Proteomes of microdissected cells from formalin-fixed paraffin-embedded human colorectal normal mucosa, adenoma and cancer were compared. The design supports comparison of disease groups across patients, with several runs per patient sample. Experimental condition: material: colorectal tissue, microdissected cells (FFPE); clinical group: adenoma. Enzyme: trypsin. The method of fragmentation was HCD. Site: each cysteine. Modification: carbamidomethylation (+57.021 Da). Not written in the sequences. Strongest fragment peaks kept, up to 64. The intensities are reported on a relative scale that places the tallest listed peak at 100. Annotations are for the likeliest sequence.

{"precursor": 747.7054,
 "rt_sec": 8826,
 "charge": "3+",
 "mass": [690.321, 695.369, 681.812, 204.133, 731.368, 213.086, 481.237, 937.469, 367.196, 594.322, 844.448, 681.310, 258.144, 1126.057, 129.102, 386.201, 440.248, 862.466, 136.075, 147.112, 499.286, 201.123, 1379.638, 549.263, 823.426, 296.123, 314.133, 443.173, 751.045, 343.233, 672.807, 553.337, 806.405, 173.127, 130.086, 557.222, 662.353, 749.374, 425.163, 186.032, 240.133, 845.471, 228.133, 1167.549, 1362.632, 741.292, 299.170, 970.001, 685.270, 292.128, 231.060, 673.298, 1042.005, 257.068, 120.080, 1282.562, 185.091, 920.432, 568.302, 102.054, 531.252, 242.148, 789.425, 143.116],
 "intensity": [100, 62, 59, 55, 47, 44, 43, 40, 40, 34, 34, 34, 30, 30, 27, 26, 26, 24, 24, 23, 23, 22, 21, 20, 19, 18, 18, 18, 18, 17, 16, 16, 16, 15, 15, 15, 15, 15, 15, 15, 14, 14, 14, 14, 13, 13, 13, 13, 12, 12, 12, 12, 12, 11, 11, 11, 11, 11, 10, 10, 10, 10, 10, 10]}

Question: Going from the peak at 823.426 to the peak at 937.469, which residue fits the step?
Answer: For a gap of 114.043, the match is asparagine (N), with residue mass 114.043.

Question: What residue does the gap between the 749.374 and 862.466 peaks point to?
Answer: Subtraction gives 113.092, which matches the residue mass of leucine or isoleucine (L/I) (113.084).

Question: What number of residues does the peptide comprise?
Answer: The peptide is 20 residues long.

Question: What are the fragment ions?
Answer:
690.32 → y(12)++
695.37 → y(6)+
681.81 → y(12)-NH3++
204.13 → y(2)+
731.37 → b(7)-H2O+
213.09 → int(PD)
481.24 → y(4)+
937.47 → y(8)+
367.20 → y(3)+
594.32 → y(5)+
844.45 → b(8)-H2O+
258.14 → b(3)+
129.10 → y(1)-H2O+
386.20 → int(SGLQ)
862.47 → b(8)+
136.08 → imm Y
147.11 → y(1)+
499.29 → b(5)+
201.12 → b(2)+
1379.64 → y(12)+
823.43 → y(7)+
296.12 → int(PDT-H2O)
314.13 → int(PDT)
443.17 → int(PDTE)
806.41 → y(7)-NH3+
173.13 → a(2)+
130.09 → y(1)-NH3+
557.22 → int(PDTEN)
662.35 → b(6)+
749.37 → b(7)+
240.13 → b(3)-H2O+
228.13 → int(LN)
1167.55 → y(10)+
299.17 → int(GLQ)
292.13 → int(QY)
185.09 → int(PD-CO)
102.05 → imm E
242.15 → int(LQ)

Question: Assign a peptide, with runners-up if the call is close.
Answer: ISGLQYSIPDTENQTLNYGK
Estimated confidence: firm

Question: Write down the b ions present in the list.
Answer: b2, b3, b5, b6, b7 and b8.

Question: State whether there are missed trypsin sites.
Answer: It has none.